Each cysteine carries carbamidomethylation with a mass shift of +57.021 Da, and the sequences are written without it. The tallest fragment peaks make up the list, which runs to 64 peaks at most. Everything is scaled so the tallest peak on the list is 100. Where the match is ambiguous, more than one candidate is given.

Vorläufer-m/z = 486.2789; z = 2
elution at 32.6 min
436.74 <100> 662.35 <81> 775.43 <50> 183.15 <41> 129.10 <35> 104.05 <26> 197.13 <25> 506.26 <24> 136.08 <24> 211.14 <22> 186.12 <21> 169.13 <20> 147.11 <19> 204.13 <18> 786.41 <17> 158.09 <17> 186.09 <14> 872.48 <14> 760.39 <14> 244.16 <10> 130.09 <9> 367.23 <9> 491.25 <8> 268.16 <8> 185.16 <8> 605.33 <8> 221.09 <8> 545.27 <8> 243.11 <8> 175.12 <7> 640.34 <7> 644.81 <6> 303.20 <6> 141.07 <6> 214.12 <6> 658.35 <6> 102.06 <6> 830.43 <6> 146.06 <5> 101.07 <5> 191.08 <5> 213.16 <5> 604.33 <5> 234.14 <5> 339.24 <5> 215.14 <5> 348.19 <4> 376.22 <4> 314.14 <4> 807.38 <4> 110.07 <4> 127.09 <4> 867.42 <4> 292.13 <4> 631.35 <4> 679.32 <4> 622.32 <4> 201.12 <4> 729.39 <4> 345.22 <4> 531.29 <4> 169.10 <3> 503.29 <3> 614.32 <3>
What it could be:
1) VPLGVGTNSK (near certain, 99%)
Mass error: -1.5 ppm | Bonds covered: 8 of 9 | Order not fixed by the main ion series: G6-T7
Ions assigned: 436.74 = y9^2+, 662.35 = y7, 775.43 = y8, 183.15 = int PL-CO, 129.10 = y1-H2O, 197.13 = b2, 506.26 = y5, 211.14 = int PL, 169.13 = a2, 147.11 = y1, 872.48 = y9, 130.09 = y1-NH3, 367.23 = b4, 268.16 = int PLG, 605.33 = y6, 214.12 = int GVG, 234.14 = y2, 339.24 = a4, 348.19 = y3

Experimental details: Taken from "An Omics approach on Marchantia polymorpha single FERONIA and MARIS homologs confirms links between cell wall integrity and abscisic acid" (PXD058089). Taxonomy: Marchantia polymorpha. Sample details: run type: fraction series; material: thallus with rhizoids; pooled conditions: Tak-1, Tak-2, Mpfer-1, Mpmri-1; extract: strong cation exchange fractionation; fraction: SCX fraction 6. The enzyme used for digestion was trypsin. MS/MS on Q Exactive Plus, fragmentation by HCD.